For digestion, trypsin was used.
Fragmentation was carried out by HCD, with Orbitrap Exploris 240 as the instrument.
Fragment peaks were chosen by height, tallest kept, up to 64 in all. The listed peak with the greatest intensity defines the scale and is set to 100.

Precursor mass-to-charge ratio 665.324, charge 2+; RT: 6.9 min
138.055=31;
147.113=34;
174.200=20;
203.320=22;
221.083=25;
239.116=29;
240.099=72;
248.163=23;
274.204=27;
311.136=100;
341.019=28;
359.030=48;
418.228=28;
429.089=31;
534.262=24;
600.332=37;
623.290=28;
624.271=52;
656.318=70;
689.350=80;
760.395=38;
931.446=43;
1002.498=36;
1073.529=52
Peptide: QQAAGNAPSEQTK (99%)
Molecular formula: C53H88N18O22
Theoretical neutral mass: 1328.6321 Da
Intensity explained: 67%
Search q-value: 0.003
Order not fixed by the main ion series: G5-N6, P8-Q11
Peak labels:
b3-NH3 311.136
y6 689.350
b2-NH3 240.099
prec-H2O^2+ 656.318
b7-NH3 624.271
y11 1073.529
y9 931.446
y7 760.395
y10 1002.498
y1 147.113
b2-H2O 239.116
b7-H2O 623.290
y2 248.163